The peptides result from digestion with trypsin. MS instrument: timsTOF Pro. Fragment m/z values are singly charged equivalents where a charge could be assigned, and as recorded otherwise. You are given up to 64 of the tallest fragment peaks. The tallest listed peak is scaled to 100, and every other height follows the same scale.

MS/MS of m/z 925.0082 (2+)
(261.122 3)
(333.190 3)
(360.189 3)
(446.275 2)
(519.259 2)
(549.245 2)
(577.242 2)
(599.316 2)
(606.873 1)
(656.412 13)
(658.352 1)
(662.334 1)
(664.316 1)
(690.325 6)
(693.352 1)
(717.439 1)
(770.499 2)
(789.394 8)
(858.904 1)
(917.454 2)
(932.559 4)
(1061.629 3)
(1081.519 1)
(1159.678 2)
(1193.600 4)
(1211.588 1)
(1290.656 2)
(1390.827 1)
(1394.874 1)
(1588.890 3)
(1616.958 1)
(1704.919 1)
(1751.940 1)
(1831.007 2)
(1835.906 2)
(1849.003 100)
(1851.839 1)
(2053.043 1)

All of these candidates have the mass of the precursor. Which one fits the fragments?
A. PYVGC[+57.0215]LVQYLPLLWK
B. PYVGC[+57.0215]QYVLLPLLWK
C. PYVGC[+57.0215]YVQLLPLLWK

A, i.e. PYVGC[+57.0215]LVQYLPLLWK. The b and y ion matches total 15 for A, 10 for B and 10 for C.

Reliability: very high
Fragment assignments:
| m/z | ion |
|---|---|
| 333.190 | y2 |
| 446.275 | y3 |
| 656.412 | y5 |
| 932.559 | y7 |
| 1159.678 | y9 |
| 1588.890 | y13 |
| 1751.940 | y14 |
| 261.122 | b2 |
| 360.189 | b3 |
| 577.242 | b5 |
| 690.325 | b6 |
| 789.394 | b7 |
| 917.454 | b8 |
| 1193.600 | b10 |
| 1290.656 | b11 |
| 549.245 | a5 |
| 662.334 | a6 |
| 1849.003 | precursor |